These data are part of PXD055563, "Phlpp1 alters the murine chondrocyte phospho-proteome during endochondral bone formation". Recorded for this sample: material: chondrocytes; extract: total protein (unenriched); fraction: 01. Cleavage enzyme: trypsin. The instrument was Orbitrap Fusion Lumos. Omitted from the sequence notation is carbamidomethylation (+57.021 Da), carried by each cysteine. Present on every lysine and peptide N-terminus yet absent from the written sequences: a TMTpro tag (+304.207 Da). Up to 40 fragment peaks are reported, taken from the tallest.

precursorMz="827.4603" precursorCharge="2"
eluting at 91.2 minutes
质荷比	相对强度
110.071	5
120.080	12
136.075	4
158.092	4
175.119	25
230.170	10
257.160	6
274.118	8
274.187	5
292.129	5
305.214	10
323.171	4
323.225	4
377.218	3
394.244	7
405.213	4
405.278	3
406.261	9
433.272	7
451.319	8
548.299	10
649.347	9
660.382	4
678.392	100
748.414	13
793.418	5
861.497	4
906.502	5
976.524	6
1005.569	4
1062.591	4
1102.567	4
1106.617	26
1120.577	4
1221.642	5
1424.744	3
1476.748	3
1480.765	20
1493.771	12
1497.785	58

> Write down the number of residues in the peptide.
12 residues in total.

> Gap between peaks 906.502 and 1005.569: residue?
A residue mass of 99.068, that of valine (V), matches the observed gap of 99.067.

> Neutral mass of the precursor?
Computed: 1652.906 Da. Method: (m/z − 1.00728) × 2.

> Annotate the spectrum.
120.080 is Imm-F; 158.092 is y1-NH3; 175.119 is y1; 257.160 is y2-NH3; 274.118 is GSF-H2O internal; 274.187 is y2; 292.129 is GSF internal; 305.214 is cleaved tag; 405.213 is GSFI internal; 405.278 is a1; 433.272 is b1; 548.299 is b2; 649.347 is b3; 660.382 is y6-H2O; 678.392 is y6; 748.414 is b4; 793.418 is y7; 861.497 is b5; 906.502 is y8; 976.524 is b6; 1005.569 is y9; 1102.567 is b8-H2O; 1106.617 is y10; 1120.577 is b8; 1221.642 is y11

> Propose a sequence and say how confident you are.
QDTVIDGSFIVR 0.99

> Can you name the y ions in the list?
y1, y2, y6, y7, y8, y9, y10 and y11.